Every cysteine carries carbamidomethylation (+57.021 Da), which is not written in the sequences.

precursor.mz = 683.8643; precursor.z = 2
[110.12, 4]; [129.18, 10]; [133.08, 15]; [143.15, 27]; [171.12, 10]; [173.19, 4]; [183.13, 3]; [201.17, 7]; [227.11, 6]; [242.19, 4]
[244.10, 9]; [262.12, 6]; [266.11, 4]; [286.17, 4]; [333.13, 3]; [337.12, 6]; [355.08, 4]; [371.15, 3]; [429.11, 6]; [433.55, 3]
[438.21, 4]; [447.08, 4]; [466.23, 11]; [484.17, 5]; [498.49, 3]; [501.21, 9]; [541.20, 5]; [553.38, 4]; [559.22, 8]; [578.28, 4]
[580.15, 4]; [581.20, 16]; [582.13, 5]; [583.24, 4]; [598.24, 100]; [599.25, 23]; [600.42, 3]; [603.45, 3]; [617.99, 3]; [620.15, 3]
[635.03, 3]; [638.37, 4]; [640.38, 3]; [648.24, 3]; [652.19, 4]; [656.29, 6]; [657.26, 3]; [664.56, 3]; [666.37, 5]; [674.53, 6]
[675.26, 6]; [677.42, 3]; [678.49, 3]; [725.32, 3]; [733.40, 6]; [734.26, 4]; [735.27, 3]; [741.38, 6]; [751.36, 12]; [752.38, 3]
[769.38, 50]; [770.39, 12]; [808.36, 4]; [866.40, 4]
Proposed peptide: LKESTPIPPAAEN (very high)
Modified residues: none; Chemical formula: C60H99N15O21; Calculated mass: 1365.7140 Da; Precursor error: +0.0 ppm; Share of listed intensity explained: 60%; Bonds covered: 9 of 12; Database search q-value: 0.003
Annotated peaks: 133.08: y1, 242.19: b2, 244.10: y2-H2O, 262.12: y2, 333.13: y3, 371.15: b3, 484.17: y5-NH3, 501.21: y5, 541.20: b5-H2O, 559.22: b5, 580.15: y6-H2O, 581.20: y6-NH3, 582.13: y6-NH3 M+1, 598.24: y6, 599.25: y6 M+1, 638.37: b6-H2O, 656.29: b6, 741.38: a7, 751.36: b7-H2O, 769.38: b7, 770.39: b7 M+1, 808.36: y8, 866.40: b8

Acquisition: Protein digestion was performed with trypsin. Ion dissociation was performed by HCD. Fragment m/z values are accurate only to about 0.5.